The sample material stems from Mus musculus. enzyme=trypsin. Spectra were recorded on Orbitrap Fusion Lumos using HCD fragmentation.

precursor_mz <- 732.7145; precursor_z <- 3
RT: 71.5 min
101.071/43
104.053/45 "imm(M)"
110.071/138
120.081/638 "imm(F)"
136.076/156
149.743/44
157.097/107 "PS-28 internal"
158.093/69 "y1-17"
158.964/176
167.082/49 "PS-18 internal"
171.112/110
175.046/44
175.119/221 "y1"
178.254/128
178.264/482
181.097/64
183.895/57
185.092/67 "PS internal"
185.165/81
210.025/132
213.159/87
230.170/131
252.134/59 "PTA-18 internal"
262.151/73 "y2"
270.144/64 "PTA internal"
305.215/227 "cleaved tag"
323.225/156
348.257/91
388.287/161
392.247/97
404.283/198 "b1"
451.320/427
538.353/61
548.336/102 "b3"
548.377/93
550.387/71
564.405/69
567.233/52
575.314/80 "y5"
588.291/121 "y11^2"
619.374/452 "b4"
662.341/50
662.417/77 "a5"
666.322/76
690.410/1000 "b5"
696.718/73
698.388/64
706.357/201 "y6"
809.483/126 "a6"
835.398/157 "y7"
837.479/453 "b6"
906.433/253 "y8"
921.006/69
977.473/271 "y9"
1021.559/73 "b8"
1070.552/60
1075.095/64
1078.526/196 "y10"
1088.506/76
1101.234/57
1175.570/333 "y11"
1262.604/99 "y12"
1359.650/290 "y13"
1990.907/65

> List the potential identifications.
1. (+304.21)-VSGAAFPSPTAAEMAEISR	0.99

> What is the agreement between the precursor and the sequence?
theoretical_mz=732.7145; error=0.0 ppm.